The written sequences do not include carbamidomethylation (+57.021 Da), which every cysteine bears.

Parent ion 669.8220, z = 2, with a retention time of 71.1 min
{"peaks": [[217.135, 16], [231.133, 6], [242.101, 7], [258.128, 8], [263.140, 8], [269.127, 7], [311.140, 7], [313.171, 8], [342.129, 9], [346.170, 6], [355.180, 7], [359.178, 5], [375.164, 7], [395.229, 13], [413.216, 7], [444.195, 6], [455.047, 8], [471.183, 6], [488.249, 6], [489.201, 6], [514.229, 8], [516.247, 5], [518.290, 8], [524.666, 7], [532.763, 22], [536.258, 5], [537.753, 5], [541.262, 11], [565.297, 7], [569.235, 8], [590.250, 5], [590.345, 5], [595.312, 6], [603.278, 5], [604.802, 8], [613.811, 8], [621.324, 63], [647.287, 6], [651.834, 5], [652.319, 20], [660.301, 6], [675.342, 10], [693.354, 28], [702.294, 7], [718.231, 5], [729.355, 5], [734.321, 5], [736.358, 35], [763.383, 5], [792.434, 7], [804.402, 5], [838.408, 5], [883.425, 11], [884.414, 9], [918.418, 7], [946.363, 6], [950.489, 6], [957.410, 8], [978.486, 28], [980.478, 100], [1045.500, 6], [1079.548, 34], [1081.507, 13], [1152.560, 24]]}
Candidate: WATPFDPEFTK
Confidence: 99%
PTMs: none
Formula: C65H87N13O18
Monoisotopic mass: 1337.6292 Da
Share of listed intensity explained: 41%
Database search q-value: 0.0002
Neutral mass: 1337.629 Da
Order not fixed by the main ion series: P7-E8, F9-K11
Interpreted peaks: 980.478 y8; 621.324 y5; 736.358 y6; 1152.560 y10; 1081.507 y9; 395.229 y3; 883.425 y7; 541.262 y9++; 342.129 internal DPE; 258.128 b2; 231.133 y2-NH3; 489.201 internal FDPE; 359.178 b3

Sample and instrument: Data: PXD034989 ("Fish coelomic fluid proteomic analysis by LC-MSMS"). Protein cleavage by trypsin. Measurements were performed with timsTOF Pro as the instrument.